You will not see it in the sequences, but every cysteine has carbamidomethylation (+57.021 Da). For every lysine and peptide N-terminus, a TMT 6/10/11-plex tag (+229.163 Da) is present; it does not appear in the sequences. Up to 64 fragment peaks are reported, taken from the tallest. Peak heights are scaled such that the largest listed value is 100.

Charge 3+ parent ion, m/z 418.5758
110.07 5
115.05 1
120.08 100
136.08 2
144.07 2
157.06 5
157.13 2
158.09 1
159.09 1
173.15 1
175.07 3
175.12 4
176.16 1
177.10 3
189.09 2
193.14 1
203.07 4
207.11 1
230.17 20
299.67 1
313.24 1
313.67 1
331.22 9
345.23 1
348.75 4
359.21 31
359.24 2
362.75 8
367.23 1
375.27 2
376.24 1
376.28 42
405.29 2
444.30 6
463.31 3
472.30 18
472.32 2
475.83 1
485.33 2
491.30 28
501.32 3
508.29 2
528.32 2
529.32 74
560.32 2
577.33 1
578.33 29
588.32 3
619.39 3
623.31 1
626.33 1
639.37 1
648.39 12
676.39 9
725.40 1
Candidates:
* EIGFSDK: 99%
Intensity explained: 83% | Protein match: Carbamoyl-phosphate synthase [ammonia], mitochondrial (Cps1, Q8C196) | Protein positions: 909-915 | Taxon: Mus musculus | Residues whose order the peaks leave open: none
Fragment assignments: 120.08 = imm. F; 529.32 = b3; 376.28 = y1; 359.21 = b1; 578.33 = y3; 491.30 = y2; 230.17 = tag ion; 472.30 = b2; 648.39 = a4; 676.39 = b4; 331.22 = a1; 444.30 = a2; 203.07 = internal SD; 175.07 = internal SD-CO; 501.32 = a3; 560.32 = y3-H2O; 725.40 = y4

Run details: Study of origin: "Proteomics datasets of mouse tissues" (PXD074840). Species sampled: Mus musculus. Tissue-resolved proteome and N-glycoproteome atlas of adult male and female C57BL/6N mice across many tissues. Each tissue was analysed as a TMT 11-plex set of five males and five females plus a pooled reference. Sample details: strain: C57BL/6N; sex: male and female mixed in TMT set. enzyme=trypsin. The peptide ions were fragmented by HCD; the mass spectrometer was Orbitrap Exploris 240.